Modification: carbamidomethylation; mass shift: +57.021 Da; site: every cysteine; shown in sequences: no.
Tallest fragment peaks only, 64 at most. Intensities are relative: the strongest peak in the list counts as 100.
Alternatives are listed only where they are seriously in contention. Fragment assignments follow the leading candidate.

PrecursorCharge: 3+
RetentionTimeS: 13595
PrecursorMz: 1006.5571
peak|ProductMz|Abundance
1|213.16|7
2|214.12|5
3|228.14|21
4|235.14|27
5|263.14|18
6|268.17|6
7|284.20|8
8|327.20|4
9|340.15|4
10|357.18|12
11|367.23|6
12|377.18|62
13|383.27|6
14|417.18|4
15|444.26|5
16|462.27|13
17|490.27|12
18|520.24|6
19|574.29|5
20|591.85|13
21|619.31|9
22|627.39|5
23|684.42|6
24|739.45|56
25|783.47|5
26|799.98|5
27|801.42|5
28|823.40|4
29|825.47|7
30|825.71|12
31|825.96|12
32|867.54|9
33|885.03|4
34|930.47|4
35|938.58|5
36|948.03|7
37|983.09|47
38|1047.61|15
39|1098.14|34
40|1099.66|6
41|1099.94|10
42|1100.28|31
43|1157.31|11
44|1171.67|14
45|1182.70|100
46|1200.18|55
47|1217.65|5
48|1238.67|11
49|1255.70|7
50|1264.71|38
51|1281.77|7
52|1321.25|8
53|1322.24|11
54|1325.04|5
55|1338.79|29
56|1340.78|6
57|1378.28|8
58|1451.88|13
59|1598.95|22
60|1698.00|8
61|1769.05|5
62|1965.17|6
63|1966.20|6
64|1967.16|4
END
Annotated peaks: 739.45 is y7, 867.54 is y8, 938.58 is y9, 1182.70 is y11, 591.85 is y11²⁺, 1281.77 is y12, 1338.79 is y13, 1451.88 is y14, 1598.95 is y15, 799.98 is y15²⁺, 1769.05 is y17, 885.03 is y17²⁺, 1965.17 is y19, 983.09 is y19²⁺, 1047.61 is y20²⁺, 1098.14 is y21²⁺, 1171.67 is y22²⁺, 1200.18 is y23²⁺, 1264.71 is y24²⁺, 1321.25 is y25²⁺, 263.14 is b2, 377.18 is b3, 490.27 is b4, 619.31 is b5, 823.40 is b7, 1255.70 is y24-H2O²⁺, 235.14 is a2, 462.27 is a4, 214.12 is internal-VN, 228.14 is internal-NL, 268.17 is internal-PVA, 327.20 is internal-VNL, 357.18 is internal-NLE, 367.23 is internal-PVAV, 444.26 is internal-PFAK, 627.39 is internal-PVAVFL
Best candidate: YVNLEGFTQ[+0.9840]PVAVFLGVPFAKPPLGSLR
Conf.: 0.99
Modified residues: deamidation on Q9
Elemental formula: C145H221N33O37
Theoretical neutral mass: 3016.6426 Da

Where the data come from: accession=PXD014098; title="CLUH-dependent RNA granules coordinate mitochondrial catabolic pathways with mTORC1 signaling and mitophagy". The biological material was derived from Mus musculus. Experimental condition: material: primary hepatocytes; genotype: liver-specific Cluh knockout. Digestion was done with trypsin. For these measurements the instrument was Q Exactive and fragmentation was done by HCD.